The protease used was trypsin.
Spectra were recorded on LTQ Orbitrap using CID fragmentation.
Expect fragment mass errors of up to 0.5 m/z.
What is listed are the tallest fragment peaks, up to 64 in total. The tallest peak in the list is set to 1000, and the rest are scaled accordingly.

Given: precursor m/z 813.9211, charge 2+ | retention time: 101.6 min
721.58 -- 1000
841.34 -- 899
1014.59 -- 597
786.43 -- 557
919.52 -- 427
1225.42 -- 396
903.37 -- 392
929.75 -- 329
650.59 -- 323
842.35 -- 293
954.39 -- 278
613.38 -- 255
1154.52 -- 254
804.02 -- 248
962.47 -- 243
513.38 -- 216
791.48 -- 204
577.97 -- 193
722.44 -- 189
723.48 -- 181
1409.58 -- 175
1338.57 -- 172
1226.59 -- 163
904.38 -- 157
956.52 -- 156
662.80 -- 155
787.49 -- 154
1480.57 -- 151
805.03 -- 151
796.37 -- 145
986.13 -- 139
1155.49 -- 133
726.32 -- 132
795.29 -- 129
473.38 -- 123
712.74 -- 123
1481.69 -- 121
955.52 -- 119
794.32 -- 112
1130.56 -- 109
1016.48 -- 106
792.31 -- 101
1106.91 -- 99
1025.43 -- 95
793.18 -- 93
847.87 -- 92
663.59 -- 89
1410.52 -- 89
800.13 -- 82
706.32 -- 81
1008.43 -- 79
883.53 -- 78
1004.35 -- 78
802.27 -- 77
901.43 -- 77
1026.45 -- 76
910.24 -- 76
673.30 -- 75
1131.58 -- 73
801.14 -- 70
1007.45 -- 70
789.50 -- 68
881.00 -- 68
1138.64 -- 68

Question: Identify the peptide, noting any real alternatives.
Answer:
1) (-17.03)-QTDRELDLAEALAAK, probability 99%

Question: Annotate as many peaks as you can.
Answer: 473.38 is y5, 513.38 is b9^2+, 577.97 is b10^2+, 613.38 is b11^2+ or b5, 650.59 is y12^2+, 673.30 is y7, 726.32 is b6, 786.43 is y8, 787.49 is y8 13C, 841.34 is b7, 842.35 is b7 13C, 883.53 is y9-H2O, 901.43 is y9, 954.39 is b8, 955.52 is b8 13C, 1007.45 is b9-H2O, 1008.43 is b9-NH3, 1014.59 is y10, 1025.43 is b9, 1026.45 is b9 13C, 1154.52 is b10, 1155.49 is b10 13C, 1225.42 is b11, 1226.59 is b11 13C, 1338.57 is b12, 1409.58 is b13, 1410.52 is b13 13C, 1480.57 is b14, 1481.69 is b14 13C

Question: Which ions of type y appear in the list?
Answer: y5, y7, y8, y9, y10 and y12.

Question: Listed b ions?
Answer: b6, b7, b8, b9, b10, b11, b12, b13 and b14.

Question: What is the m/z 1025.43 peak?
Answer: m/z 1025.43: b9, the first 9 residues (QTDRELDLA), charge 1+.

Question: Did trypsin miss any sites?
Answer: Cleavage did not occur after R4; the total is 1.